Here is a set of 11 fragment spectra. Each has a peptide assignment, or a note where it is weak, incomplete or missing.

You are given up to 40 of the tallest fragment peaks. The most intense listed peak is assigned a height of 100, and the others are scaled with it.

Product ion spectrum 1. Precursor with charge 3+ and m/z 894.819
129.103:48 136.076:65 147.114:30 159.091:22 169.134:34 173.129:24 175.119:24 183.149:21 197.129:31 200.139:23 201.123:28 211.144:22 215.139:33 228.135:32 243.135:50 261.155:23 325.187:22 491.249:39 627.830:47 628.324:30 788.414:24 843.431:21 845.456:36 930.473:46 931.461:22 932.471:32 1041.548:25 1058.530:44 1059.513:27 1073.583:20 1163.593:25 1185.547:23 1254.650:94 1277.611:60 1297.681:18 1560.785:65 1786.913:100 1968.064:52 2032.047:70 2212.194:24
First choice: IEINPLAEIKPATQFEVTVETNPK with an M+1 precursor (85%); or another sequence or form (15%)
Mods: none; Theoretical neutral mass: 2680.4323 Da; Cleavages seen: 6 of 23
Assigned peaks: y1 +K = 147.11, y7 = 788.41, y10 +FEV = 1163.59, y14 = 1560.79, y20 = 2212.19, b2 +IE = 243.14, y1-H2O = 129.10, a2 = 215.14

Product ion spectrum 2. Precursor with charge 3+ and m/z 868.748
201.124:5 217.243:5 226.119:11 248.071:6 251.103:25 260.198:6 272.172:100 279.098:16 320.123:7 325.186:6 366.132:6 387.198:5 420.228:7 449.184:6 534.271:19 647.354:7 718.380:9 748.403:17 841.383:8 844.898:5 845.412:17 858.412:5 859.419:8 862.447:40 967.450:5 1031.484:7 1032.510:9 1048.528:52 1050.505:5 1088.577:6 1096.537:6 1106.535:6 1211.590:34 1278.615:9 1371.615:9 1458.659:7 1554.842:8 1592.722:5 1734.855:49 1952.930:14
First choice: VM(+15.99)AQNAAGVGPPSEATEC(+57.02)VFALDPR with an M+1 precursor (90%)
Mods: oxidation on M2 and carbamidomethylation on C18; Theoretical neutral mass: 2602.2156 Da; Cleavages seen: 7 of 24
Assigned peaks: y2 +PR = 272.17, y3 +D = 387.20, y6 +FAL = 718.38, y9 +EC(+57.02)V = 1106.54, y11 +AT = 1278.62, y15^2 = 844.90, b9 = 858.41, b9-NH3 = 841.38, b9+i = 859.42

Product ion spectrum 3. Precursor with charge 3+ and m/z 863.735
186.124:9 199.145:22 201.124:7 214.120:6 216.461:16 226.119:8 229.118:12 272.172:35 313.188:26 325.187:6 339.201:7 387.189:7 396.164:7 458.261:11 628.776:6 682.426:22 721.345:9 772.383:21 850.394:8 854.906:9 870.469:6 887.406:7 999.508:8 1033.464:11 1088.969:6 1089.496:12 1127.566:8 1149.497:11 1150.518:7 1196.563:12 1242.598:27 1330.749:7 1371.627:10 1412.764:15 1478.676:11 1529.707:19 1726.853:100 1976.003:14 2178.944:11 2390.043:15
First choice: VVNVSSC(+57.02)GHDLGTIDFDC(+57.02)INTHK with an M+1 precursor (90%)
Mods: carbamidomethylation on C7 and carbamidomethylation on C18; Theoretical neutral mass: 2587.1795 Da; Cleavages seen: 6 of 22
Assigned peaks: y6 = 772.38, y7 +D = 887.41, y9 +DF = 1149.50, y19^2 = 1088.97, y21 +NV = 2390.04, b2 +VV = 199.15, b3 +N = 313.19, b11-H2O = 1150.52, internal DLGT = 387.19

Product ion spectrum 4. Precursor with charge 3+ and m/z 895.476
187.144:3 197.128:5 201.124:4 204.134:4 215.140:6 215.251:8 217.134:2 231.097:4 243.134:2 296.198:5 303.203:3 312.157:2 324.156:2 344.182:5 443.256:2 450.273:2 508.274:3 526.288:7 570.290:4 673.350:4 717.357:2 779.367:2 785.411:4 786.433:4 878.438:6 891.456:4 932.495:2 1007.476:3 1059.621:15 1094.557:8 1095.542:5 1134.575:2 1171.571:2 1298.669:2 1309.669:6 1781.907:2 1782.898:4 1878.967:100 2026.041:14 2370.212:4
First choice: LTVTELFPPEFVSKPDSMTLFVGK with an M+2 precursor (90%)
Mods: none; Theoretical neutral mass: 2681.4026 Da; Cleavages seen: 10 of 23
Assigned peaks: y2 +GK = 204.13, y3 +V = 303.20, y4 +F = 450.27, y10 = 1094.56, y12 +SK = 1309.67, y16 = 1781.91, y16^2 = 891.46, y17 +P = 1878.97, y18 +F = 2026.04, y20^2 +EL = 1134.58, b2 +LT = 215.14, b2-H2O = 197.13, b3-H2O = 296.20, b5-H2O = 526.29, b7-H2O = 786.43, b16-H2O = 1782.90, a2 = 187.14, internal TV = 201.12, internal TE = 231.10, internal EL = 243.13, internal PPE = 324.16, internal TEL = 344.18, internal PPEFV = 570.29

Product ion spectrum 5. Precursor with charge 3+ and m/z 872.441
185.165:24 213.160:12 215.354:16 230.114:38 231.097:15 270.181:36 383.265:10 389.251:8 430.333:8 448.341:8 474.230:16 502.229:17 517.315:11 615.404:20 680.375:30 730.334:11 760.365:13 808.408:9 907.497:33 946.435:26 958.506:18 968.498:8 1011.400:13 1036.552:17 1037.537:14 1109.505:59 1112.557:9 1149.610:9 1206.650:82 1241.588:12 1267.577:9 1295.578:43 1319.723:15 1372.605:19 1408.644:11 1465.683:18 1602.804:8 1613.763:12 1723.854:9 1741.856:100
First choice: RGFGNVEGEYWLGLENLYQLTR with an M+1 precursor (99%)
Mods: none; Theoretical neutral mass: 2613.2976 Da; Cleavages seen: 11 of 21
Assigned peaks: y3 +LTR = 389.25, y4 +Q = 517.32, y5 +Y = 680.38, y7 +NL = 907.50, y8 +E = 1036.55, y9 +L = 1149.61, y10 +G = 1206.65, y11 +L = 1319.72, b7 = 760.37, b9 +GE = 946.44, b10 +Y = 1109.51, b11 +W = 1295.58, b12 +L = 1408.64, b13 +G = 1465.68, a11 = 1267.58

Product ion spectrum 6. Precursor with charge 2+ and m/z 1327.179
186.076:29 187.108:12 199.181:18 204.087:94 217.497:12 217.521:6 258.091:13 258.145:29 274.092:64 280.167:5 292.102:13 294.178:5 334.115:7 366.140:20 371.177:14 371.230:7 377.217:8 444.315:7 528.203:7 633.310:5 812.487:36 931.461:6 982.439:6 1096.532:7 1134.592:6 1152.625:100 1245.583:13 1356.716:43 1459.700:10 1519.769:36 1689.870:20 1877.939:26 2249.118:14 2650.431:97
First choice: SVAFPC(+57.02)ISTGIYGFPNEPAAEIALK with an M+1 precursor (90%)
Mods: carbamidomethylation on C6; Theoretical neutral mass: 2651.3305 Da; Cleavages seen: 9 of 24
Assigned peaks: y4 = 444.32, y8 = 812.49, y11 +PNE = 1152.63, y13 +GF = 1356.72, y14 +Y = 1519.77, y16 +GI = 1689.87, y18 +ST = 1877.94, b2 +SV = 187.11, b3 +A = 258.15, internal PC(+57.02)I = 371.18

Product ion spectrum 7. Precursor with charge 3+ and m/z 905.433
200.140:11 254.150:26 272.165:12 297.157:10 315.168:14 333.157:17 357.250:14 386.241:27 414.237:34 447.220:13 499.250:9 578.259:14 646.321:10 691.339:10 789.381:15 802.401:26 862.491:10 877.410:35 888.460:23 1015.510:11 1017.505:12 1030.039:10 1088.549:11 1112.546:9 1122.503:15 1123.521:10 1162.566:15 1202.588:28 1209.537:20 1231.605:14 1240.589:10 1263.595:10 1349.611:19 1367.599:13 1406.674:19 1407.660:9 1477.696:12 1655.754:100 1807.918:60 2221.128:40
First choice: SGLGVPSM(+15.99)SSSIQVSASGSTGEIMGNEK with an M+1 precursor (70%); or SGLGVP(+15.99)SMSSSIQVSASGSTGEIMGNEK with an M+1 precursor (20%)
Assigned peaks (first sequence): y4 = 447.22, y5 +M = 578.26, y6 +I = 691.34, y8 +GE = 877.41, y11 +GST = 1122.50, y12 +S = 1209.54, y14 +SA = 1367.60, b4 = 315.17, b5 +V = 414.24, y14-H2O = 1349.61, b4-H2O = 297.16, a5 = 386.24, internal GVP = 254.15

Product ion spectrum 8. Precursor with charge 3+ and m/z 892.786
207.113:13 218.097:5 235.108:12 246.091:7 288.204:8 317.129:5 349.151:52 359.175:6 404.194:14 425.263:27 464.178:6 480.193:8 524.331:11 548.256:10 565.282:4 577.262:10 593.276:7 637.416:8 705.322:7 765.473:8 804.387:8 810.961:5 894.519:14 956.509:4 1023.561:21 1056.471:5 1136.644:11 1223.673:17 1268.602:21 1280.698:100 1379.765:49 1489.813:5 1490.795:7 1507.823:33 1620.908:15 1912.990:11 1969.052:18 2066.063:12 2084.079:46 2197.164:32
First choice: YANMLN(+0.98)GYQLQVGSLEEQLVHLR (95%)
Mods: deamidation on N6; Theoretical neutral mass: 2675.3377 Da; Cleavages seen: 18 of 22
Assigned peaks: y2 +LR = 288.20, y3 +H = 425.26, y4 +V = 524.33, y5 +L = 637.42, y6 +Q = 765.47, y7 +E = 894.52, y8 +E = 1023.56, y9 +L = 1136.64, y10 +S = 1223.67, y11 +G = 1280.70, y12 +V = 1379.77, y13 +Q = 1507.82, y14 +L = 1620.91, y14^2 = 810.96, y17 +GYQ = 1969.05, y18 +N(+0.98) = 2084.08, y19 +L = 2197.16, b2 +YA = 235.11, b3 +N = 349.15, b4 +M = 480.19, b5 +L = 593.28, y13-H2O = 1489.81, y13-NH3 = 1490.80, y18-H2O = 2066.06, a2 = 207.11, a5 = 565.28, internal NM-CO = 218.10, internal NM = 246.09, internal ANM = 317.13, internal NML = 359.18, internal N(+0.98)GYQ = 464.18

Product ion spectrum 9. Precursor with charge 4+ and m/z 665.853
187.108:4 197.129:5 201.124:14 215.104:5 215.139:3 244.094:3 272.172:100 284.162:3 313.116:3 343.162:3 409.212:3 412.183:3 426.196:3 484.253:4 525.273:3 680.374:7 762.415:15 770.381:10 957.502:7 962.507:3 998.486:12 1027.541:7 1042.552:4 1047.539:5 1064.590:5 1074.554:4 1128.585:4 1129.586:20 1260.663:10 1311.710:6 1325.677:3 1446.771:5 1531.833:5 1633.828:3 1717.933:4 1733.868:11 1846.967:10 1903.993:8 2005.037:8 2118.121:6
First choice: VDQSILTGESVSVIK(+57.02)HTEPVPDPR (60%); or VDQSILTGESVSVIKH(+57.02)TEPVPDPR (5%); or another sequence or form (35%)
Assigned peaks (first sequence): y2 +PR = 272.17, y4 +PD = 484.25, y6 +PV = 680.37, y9 +HTE = 1047.54, y13 = 1531.83, y15 +SV = 1717.93, y16 +E = 1846.97, y17 +G = 1903.99, y18 +T = 2005.04, y19 +L = 2118.12, b2 +VD = 215.10, b3 +Q = 343.16, b11 = 1129.59, b4-H2O = 412.18, b5-H2O = 525.27, b21-H2O^2 = 1128.59, a2 = 187.11, internal PV = 197.13, internal SI = 201.12, internal LT = 215.14, internal DQ = 244.09, internal PVPD = 409.21

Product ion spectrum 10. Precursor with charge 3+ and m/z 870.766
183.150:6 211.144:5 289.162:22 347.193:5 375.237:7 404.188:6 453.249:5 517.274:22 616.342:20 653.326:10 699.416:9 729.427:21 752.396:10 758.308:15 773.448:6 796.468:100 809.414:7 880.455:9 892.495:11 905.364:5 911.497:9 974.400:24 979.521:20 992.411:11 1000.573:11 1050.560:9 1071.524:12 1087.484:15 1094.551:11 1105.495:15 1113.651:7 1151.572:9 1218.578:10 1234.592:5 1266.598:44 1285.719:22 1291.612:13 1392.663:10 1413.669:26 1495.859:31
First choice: AVPLNQAEVGAFFN(+0.98)GDSYLVLDNR (98%)
Mods: deamidation on N14; Theoretical neutral mass: 2609.2762 Da; Cleavages seen: 12 of 23
Assigned peaks: y2 +NR = 289.16, y3 +D = 404.19, y4 +L = 517.27, y5 +V = 616.34, y6 +L = 729.43, y7 +Y = 892.50, y9 +DS = 1094.55, y10 +G = 1151.57, y11 +N(+0.98) = 1266.60, y12 +F = 1413.67, b10 = 979.52, b11 +A = 1050.56, internal PLNQ = 453.25, internal PLNQAE = 653.33

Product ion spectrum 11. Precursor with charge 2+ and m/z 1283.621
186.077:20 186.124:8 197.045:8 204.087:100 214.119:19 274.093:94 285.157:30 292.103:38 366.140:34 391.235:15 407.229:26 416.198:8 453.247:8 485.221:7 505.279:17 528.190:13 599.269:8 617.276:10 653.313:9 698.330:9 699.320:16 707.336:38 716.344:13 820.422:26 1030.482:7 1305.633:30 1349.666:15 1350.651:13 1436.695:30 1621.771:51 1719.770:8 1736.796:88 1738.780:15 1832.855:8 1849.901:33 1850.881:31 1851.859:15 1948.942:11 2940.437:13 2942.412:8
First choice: NVAMNSVIN(+0.98)GQSGTEEIISDNPFK with an M+1 precursor (90%)
Mods: deamidation on N9; Theoretical neutral mass: 2564.2064 Da; Cleavages seen: 13 of 23
Assigned peaks: y3 +PFK = 391.24, y4 +N = 505.28, y6 +SD = 707.34, y7 +I = 820.42, y12 = 1349.67, y13 +S = 1436.70, y15 +GQ = 1621.77, y16 +N(+0.98) = 1736.80, y17 +I = 1849.90, y18 +V = 1948.94, b2 +NV = 214.12, b3 +A = 285.16, b4 +M = 416.20, b6 +NS = 617.28, b7 +V = 716.34, y16-NH3 = 1719.77, y17-NH3 = 1832.86, b6-H2O = 599.27, b7-H2O = 698.33, b7-NH3 = 699.32, a2 = 186.12

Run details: The sample was prepared from Danio rerio. The study asks how Notch signaling affects bone regeneration after mandibular injury in zebrafish, using pharmacological Notch inhibition and conditional transgenic Notch stimulation. Proteomics of the regenerating mandible tissue was used to examine how Notch shapes the metabolic landscape of the callus. Proteins were proteolysed with trypsin. Note that the instrument was Q Exactive HF. Note that fragments of known charge are reported as if singly charged.